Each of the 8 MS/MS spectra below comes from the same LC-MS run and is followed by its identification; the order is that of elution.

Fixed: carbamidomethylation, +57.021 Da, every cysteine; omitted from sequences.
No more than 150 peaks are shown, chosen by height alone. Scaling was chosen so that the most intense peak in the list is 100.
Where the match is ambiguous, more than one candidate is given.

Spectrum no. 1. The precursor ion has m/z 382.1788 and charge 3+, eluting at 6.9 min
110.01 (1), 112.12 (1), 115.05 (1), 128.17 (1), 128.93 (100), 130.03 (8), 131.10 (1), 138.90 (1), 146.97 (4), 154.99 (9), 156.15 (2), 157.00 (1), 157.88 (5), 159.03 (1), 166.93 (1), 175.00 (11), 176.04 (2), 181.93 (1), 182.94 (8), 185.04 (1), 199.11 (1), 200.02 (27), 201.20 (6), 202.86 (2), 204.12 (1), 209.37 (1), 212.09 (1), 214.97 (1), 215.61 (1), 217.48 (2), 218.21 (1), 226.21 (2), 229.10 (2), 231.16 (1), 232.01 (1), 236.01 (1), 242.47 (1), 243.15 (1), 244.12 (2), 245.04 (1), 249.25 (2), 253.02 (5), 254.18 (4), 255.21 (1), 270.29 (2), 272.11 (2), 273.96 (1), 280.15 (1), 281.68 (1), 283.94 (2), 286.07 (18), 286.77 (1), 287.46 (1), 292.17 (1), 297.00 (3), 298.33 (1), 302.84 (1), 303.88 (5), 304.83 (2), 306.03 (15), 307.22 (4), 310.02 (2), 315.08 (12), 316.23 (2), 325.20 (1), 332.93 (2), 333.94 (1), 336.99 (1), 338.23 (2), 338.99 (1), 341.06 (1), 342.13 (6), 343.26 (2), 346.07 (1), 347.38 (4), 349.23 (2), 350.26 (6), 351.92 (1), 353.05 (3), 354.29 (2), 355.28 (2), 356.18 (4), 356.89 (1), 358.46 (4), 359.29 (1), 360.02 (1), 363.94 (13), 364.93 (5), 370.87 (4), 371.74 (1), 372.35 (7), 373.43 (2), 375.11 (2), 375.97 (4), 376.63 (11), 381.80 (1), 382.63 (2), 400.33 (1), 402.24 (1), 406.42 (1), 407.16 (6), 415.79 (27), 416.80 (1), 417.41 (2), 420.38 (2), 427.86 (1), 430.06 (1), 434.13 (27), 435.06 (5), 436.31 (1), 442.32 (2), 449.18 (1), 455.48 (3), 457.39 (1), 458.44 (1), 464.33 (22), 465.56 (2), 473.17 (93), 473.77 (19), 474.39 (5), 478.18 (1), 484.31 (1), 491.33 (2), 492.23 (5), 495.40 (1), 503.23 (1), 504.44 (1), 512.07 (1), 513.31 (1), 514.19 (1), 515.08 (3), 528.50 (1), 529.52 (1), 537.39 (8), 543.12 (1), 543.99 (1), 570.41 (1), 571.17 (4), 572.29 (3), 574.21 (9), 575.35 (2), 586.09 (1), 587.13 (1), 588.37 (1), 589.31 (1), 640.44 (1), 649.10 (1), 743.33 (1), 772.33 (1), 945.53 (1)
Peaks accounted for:
  175.00 y1
  306.03 y2
  434.13 y3
  571.17 y4
  286.07 y4^2
  415.79 y7^2
  473.17 y8^2
  537.39 y9^2
  200.02 b2
  315.08 b3
  574.21 b6
  356.18 b7^2
  464.33 y8-H2O^2
  435.06 y3 13C
  575.35 b6 13C
Sequences that fit:
#1 AKDSGDHQMR | 99%
Matched intensity: 41%; Precursor neutral mass: 1143.515 Da

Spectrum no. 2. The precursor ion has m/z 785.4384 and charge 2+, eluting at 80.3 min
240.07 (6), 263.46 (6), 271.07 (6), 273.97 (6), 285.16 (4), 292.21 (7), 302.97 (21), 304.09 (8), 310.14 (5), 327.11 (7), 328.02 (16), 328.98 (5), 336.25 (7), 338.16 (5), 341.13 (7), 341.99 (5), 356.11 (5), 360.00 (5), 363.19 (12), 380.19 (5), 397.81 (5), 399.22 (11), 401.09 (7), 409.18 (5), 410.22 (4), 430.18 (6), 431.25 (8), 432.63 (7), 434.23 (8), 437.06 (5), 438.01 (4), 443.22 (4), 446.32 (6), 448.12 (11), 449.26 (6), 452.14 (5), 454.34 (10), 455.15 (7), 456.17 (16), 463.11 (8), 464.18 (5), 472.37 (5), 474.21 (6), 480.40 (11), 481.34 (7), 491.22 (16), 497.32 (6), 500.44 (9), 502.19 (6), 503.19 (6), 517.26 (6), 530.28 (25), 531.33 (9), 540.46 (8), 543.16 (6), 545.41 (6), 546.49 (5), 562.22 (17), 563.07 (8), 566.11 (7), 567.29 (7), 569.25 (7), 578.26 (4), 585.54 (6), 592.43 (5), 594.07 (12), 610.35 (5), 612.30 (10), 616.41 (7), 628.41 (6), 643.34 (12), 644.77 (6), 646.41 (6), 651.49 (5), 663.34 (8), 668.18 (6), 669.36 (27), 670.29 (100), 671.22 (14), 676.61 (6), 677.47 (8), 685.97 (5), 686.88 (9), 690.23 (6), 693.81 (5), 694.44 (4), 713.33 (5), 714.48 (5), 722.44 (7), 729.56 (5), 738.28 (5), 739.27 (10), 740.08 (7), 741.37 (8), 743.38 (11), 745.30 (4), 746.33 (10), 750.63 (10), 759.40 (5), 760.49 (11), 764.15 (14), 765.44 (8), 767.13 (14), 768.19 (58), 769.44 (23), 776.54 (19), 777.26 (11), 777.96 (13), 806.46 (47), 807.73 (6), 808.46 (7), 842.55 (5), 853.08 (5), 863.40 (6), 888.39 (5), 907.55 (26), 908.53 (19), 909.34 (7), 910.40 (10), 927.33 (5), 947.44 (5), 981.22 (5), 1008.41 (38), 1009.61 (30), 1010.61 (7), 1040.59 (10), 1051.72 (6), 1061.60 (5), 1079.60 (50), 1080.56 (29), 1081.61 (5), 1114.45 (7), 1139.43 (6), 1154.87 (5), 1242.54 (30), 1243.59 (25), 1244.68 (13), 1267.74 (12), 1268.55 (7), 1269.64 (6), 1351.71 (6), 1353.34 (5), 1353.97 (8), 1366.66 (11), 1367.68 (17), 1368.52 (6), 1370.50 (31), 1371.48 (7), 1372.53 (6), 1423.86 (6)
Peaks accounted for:
  302.97 y3
  530.28 y5
  643.34 y6
  806.46 y7
  907.55 y8
  454.34 y8^2
  1008.41 y9
  1079.60 y10
  1242.54 y11
  1370.50 y12
  328.02 b3
  491.22 b4
  562.22 b5
  663.34 b6
  764.15 b7
  927.33 b8
  1040.59 b9
  1267.74 b11
  1366.66 b12
  399.22 y4-NH3
  1061.60 y10-H2O
  310.14 b3-H2O
  474.21 b4-NH3
  746.33 b7-H2O
  910.40 b8-NH3
  463.11 a4
  776.54 precursor-H2O^2
  531.33 y5 13C
  563.07 b5 13C
  908.53 y8 13C
  1080.56 y10 13C
  1243.59 y11 13C
  1268.55 b11 13C
  1371.48 y12 13C
Sequences that fit:
#1 AKQYATTYINIVGK | 99%
Matched intensity: 37%; Precursor neutral mass: 1568.862 Da

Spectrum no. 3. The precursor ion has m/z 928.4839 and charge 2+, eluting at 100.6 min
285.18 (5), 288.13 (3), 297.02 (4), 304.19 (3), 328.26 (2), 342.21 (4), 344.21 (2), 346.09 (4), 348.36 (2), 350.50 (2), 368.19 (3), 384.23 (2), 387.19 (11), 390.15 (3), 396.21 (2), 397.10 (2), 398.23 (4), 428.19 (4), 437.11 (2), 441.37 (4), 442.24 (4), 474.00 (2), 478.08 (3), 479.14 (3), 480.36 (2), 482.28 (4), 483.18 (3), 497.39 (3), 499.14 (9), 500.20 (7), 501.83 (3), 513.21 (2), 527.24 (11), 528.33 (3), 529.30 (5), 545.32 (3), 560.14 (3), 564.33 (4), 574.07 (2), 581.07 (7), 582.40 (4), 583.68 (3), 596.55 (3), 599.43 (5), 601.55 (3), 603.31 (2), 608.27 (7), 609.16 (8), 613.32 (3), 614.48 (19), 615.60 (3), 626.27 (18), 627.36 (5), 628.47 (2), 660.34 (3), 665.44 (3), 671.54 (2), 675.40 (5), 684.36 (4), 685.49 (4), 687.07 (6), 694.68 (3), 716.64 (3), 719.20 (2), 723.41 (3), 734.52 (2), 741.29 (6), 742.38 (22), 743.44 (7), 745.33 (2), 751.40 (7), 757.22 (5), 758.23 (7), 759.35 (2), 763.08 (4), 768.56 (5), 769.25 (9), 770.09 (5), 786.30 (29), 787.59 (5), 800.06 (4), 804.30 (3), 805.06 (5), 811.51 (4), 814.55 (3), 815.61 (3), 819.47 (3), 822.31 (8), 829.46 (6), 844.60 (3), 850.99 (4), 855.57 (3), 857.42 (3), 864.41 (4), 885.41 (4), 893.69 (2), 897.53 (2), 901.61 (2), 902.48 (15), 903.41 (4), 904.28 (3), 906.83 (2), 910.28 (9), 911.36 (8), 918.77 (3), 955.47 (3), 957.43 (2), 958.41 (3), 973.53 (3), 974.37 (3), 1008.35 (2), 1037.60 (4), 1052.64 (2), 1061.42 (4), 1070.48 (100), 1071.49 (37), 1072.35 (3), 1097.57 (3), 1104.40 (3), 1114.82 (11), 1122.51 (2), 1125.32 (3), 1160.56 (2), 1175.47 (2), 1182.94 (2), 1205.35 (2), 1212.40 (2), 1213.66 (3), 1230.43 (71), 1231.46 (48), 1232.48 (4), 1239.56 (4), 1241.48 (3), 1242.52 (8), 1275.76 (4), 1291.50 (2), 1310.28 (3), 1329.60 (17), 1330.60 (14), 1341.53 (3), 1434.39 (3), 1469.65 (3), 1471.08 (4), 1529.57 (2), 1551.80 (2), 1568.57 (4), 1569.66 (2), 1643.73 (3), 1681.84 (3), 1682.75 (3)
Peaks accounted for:
  288.13 y2
  387.19 y3
  614.48 y5
  742.38 y7
  902.48 y8
  973.53 y9
  1070.48 y10
  1230.43 y11
  1329.60 y12
  1643.73 y15
  342.21 b3
  527.24 b5
  626.27 b6
  786.30 b7
  1242.52 b12
  1469.65 b14
  1681.84 b16
  482.28 y4-H2O
  885.41 y8-NH3
  608.27 b6-H2O
  609.16 b6-NH3
  769.25 b7-NH3
  499.14 a5
  528.33 b5 13C
  615.60 y5 13C
  627.36 b6 13C
  743.44 y7 13C
  770.09 b7-NH3 13C
  903.41 y8 13C
  1071.49 y10 13C
  1231.46 y11 13C
  1330.60 y12 13C
  1682.75 b16 13C
Sequences that fit:
#1 VLEGQVCPACGANLVLR | 99%
Matched intensity: 56%; Precursor neutral mass: 1854.953 Da

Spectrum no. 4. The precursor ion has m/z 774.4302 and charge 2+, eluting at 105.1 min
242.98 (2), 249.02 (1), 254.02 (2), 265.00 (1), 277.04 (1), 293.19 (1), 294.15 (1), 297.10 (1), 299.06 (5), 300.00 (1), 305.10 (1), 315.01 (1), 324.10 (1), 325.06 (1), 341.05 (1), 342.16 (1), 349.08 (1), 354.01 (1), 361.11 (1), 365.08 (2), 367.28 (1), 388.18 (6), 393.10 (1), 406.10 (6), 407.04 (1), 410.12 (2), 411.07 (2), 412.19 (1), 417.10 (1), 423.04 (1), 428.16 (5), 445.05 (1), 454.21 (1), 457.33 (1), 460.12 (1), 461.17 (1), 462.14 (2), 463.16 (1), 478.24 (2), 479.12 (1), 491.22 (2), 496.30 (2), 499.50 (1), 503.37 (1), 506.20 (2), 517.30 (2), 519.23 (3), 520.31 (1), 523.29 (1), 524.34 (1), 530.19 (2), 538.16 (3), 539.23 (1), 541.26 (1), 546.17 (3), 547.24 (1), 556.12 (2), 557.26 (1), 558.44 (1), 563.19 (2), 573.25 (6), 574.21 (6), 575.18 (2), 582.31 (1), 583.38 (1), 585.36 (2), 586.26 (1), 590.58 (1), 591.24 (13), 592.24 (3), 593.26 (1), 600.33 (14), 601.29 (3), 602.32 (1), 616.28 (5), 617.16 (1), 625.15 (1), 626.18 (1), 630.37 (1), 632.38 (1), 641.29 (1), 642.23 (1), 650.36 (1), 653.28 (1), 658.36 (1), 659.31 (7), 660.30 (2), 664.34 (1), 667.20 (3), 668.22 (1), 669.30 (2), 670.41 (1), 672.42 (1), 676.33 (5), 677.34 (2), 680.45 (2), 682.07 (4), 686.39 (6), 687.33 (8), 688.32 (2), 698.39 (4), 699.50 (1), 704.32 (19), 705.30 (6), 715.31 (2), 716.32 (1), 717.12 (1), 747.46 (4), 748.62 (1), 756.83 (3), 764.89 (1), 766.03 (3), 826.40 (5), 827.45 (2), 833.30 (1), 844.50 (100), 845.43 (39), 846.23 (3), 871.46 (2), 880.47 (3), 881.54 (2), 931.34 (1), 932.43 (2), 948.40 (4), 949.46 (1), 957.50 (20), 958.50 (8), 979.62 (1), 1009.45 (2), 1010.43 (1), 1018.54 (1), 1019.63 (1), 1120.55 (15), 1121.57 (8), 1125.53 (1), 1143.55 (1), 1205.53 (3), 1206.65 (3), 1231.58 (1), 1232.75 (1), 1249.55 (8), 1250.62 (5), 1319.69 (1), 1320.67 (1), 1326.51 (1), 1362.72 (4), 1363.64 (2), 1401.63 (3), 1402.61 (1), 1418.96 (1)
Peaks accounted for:
  388.18 y3
  600.33 y5
  747.46 y6
  844.50 y7
  957.50 y8
  1120.55 y9
  1249.55 y10
  1362.72 y11
  299.06 b3
  428.16 b4
  591.24 b5
  704.32 b6
  948.40 b8
  1401.63 b12
  826.40 y7-H2O
  411.07 b4-NH3
  573.25 b5-H2O
  574.21 b5-NH3
  686.39 b6-H2O
  687.33 b6-NH3
  563.19 a5
  676.33 a6
  575.18 b5-NH3 13C
  592.24 b5 13C
  601.29 y5 13C
  688.32 b6-NH3 13C
  705.30 b6 13C
  748.62 y6 13C
  827.45 y7-H2O 13C
  845.43 y7 13C
  949.46 b8 13C
  958.50 y8 13C
  1121.57 y9 13C
  1250.62 y10 13C
  1363.64 y11 13C
  1402.61 b12 13C
Sequences that fit:
#1 GQIEYIPFPDKLK | 99%
Matched intensity: 66%; Precursor neutral mass: 1546.846 Da

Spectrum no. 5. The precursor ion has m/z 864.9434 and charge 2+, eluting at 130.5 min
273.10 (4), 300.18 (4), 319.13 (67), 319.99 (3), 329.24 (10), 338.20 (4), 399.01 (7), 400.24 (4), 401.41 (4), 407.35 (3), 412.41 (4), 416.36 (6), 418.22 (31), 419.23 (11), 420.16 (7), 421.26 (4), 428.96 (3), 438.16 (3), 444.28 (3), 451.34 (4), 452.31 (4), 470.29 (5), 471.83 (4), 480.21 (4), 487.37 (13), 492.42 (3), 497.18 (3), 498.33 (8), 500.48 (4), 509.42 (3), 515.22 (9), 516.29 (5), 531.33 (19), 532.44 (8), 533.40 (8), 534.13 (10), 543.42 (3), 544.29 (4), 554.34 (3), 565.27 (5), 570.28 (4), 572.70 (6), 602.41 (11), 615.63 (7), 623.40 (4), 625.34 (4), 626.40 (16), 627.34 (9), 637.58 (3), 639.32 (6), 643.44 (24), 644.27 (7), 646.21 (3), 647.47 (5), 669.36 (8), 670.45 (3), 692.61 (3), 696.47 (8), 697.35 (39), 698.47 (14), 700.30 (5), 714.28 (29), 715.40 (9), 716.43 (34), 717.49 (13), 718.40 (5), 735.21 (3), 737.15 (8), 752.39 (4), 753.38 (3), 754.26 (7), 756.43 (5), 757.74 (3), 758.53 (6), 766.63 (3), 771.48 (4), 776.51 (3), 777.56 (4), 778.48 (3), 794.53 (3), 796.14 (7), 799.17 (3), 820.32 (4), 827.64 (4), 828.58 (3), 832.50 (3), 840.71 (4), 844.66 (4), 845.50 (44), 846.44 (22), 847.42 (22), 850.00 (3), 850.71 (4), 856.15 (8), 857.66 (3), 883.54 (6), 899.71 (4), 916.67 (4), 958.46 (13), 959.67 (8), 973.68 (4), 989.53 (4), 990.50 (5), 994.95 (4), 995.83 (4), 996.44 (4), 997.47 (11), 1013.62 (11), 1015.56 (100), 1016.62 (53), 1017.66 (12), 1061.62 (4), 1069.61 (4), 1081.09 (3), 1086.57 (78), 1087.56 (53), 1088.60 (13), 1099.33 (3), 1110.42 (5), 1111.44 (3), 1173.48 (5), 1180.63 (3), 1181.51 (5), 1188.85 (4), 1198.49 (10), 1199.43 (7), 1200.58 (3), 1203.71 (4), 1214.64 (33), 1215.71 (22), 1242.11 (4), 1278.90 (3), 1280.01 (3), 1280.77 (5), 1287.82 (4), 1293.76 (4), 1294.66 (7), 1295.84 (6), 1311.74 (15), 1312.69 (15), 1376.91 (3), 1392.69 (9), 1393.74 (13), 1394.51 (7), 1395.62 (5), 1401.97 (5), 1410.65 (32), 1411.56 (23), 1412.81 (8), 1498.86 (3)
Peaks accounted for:
  319.13 y3
  418.22 y4
  531.33 y5
  602.41 y6
  716.43 y7
  845.50 y8
  958.46 y9
  1015.56 y10
  1086.57 y11
  1214.64 y12
  329.24 b3
  515.22 b4
  643.44 b5
  714.28 b6
  1198.49 b11
  1311.74 b12
  1410.65 b13
  997.47 y10-H2O
  497.18 b4-H2O
  498.33 b4-NH3
  625.34 b5-H2O
  697.35 b6-NH3
  754.26 b7-NH3
  996.44 b9-NH3
  1180.63 b11-H2O
  1181.51 b11-NH3
  1294.66 b12-NH3
  1392.69 b13-H2O
  1393.74 b13-NH3
  419.23 y4 13C
  532.44 y5 13C
  644.27 b5 13C
  698.47 b6-NH3 13C
  715.40 b6 13C
  717.49 y7 13C
  846.44 y8 13C
  1016.62 y10 13C
  1087.56 y11 13C
  1199.43 b11 13C
  1215.71 y12 13C
  1295.84 b12-NH3 13C
  1312.69 b12 13C
  1411.56 b13 13C
Sequences that fit:
#1 VDNWQAGLENALVSGR | 99%
Matched intensity: 64%; Precursor neutral mass: 1727.872 Da

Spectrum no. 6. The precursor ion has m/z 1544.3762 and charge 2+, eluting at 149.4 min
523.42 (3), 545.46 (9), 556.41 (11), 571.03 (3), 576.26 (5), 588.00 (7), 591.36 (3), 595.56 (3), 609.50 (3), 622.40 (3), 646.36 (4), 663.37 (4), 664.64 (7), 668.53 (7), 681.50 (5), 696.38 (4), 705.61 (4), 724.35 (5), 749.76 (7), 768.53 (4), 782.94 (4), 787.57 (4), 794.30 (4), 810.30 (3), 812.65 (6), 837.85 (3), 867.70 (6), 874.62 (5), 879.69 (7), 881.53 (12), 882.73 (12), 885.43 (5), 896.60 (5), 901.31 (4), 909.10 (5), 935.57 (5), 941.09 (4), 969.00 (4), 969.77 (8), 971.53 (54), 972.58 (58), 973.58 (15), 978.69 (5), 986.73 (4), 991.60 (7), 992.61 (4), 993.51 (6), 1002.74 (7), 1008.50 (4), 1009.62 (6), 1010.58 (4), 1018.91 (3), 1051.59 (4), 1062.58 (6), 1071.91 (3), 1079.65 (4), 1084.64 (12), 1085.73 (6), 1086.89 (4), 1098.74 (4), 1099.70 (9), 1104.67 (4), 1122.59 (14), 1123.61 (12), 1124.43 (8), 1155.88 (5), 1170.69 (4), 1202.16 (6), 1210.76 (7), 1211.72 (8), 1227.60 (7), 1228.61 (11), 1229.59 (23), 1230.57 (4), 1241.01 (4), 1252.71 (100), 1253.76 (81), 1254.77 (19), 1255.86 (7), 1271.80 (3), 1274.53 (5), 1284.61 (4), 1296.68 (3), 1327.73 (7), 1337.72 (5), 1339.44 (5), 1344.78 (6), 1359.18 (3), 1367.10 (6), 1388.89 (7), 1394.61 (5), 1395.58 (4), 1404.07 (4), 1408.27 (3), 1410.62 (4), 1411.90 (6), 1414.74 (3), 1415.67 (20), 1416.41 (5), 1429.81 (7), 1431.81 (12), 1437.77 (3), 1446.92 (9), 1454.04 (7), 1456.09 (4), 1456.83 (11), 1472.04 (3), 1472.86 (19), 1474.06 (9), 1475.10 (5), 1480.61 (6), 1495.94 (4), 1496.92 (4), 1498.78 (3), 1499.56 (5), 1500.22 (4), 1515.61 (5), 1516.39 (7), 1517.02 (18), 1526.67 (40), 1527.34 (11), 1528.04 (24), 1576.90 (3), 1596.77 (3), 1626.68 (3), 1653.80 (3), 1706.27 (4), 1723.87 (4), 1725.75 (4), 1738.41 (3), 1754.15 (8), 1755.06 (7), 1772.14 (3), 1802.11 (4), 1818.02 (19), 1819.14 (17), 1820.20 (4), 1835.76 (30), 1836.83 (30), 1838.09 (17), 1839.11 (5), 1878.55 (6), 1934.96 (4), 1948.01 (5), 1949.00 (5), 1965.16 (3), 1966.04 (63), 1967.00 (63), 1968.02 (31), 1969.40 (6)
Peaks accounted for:
  545.46 y5
  787.57 y7
  971.53 y9
  1084.64 y10
  1252.71 y12
  1754.15 y17
  1966.04 y19
  523.42 b5
  881.53 b9
  1009.62 b11
  1122.59 b12
  1948.01 y19-H2O
  991.60 b11-H2O
  1818.02 b19-H2O
  1010.58 b11 13C
  1085.73 y10 13C
  1123.61 b12 13C
  1253.76 y12 13C
  1755.06 y17 13C
  1819.14 b19-H2O 13C
  1967.00 y19 13C
Sequences that fit:
#1 IQPIAISASGALPDTLSSLPALPSLEGLTVR | 90%
Matched intensity: 35%; Precursor neutral mass: 3086.738 Da

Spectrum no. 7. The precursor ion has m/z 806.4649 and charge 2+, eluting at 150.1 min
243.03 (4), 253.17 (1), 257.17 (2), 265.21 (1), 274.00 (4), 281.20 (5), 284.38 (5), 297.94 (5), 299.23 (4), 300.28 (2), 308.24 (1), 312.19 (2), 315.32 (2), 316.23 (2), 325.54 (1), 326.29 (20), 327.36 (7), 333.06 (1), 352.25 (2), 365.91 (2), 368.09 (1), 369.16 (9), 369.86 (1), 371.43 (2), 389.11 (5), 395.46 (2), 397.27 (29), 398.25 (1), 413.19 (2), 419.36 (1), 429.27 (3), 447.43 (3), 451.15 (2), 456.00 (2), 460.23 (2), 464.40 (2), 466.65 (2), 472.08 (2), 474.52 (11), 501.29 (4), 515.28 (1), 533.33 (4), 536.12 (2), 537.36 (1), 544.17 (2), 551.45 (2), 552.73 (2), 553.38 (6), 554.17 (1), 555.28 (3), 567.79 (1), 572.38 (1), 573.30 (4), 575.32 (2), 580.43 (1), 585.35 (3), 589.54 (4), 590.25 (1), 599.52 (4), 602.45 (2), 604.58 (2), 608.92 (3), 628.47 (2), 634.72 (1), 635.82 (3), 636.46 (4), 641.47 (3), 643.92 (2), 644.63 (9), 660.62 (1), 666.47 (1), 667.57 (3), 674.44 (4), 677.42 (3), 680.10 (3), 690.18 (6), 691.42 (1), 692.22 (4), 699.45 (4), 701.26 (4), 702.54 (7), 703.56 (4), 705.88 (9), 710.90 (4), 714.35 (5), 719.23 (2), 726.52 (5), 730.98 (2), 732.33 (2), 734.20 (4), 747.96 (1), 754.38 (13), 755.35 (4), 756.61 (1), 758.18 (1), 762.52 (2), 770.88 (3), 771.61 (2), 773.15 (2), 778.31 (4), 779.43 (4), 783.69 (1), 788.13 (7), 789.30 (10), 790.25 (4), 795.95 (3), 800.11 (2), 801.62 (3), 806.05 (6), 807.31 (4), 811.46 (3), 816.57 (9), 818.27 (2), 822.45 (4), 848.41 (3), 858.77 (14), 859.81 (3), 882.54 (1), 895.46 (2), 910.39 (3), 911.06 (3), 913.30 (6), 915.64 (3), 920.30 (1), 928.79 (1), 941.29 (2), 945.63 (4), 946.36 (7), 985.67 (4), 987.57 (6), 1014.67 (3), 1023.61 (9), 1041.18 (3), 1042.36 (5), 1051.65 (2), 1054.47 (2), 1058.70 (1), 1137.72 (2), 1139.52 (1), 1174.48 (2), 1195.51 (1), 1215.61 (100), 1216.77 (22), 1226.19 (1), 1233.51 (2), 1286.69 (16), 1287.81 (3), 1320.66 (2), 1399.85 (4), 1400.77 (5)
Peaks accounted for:
  474.52 y4
  702.54 y6
  987.57 y9
  1215.61 y11
  1286.69 y12
  1399.85 y13
  326.29 b3
  397.27 b4
  754.38 b7
  811.46 b8
  1023.61 b10
  1320.66 b13-H2O
  369.16 a4 or y3-H2O
  398.25 b4 13C
  703.56 y6 13C
  755.35 b7 13C
  1216.77 y11 13C
  1287.81 y12 13C
Sequences that fit:
#1 VLLAPMEGVLDSLVR | 99%
Matched intensity: 40%; Precursor neutral mass: 1610.915 Da

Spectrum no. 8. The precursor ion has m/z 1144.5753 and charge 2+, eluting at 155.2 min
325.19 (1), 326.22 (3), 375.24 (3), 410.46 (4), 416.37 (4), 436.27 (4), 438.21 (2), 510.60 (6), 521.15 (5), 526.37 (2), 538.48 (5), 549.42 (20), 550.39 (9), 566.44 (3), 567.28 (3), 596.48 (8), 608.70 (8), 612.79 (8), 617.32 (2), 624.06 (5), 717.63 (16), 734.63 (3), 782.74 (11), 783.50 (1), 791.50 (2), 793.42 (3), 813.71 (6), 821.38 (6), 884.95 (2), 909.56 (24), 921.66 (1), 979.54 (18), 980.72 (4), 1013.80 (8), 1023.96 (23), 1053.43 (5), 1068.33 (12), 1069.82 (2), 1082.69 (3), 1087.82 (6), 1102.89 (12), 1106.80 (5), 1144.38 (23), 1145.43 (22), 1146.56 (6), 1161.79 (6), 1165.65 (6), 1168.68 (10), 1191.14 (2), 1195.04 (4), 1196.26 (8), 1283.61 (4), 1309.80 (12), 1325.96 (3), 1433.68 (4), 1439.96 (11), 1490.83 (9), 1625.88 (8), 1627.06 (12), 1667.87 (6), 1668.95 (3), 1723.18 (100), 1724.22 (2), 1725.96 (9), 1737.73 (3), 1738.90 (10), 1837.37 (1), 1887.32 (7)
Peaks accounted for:
  550.39 y4
  979.54 y8
  1625.88 y14
  813.71 y14^2
  1723.18 y15
  1023.96 y18^2
  566.44 b6
  1309.80 b13
  1667.87 b16
  1738.90 b17
  909.56 y16-H2O^2
  436.27 b5-NH3
  549.42 b6-NH3
  538.48 a6
  1668.95 b16 13C
  1724.22 y15 13C
Sequences that fit:
#1 GALPNIPGMELTDNLMAFVER | 90%
Matched intensity: 45%; Precursor neutral mass: 2287.136 Da

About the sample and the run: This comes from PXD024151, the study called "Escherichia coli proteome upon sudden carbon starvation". The material is from Escherichia coli. Peptides were produced with trypsin as the protease. Recorded with CID fragmentation (instrument: LTQ Orbitrap Elite). The fragment scans are low resolution (about ±0.5 m/z).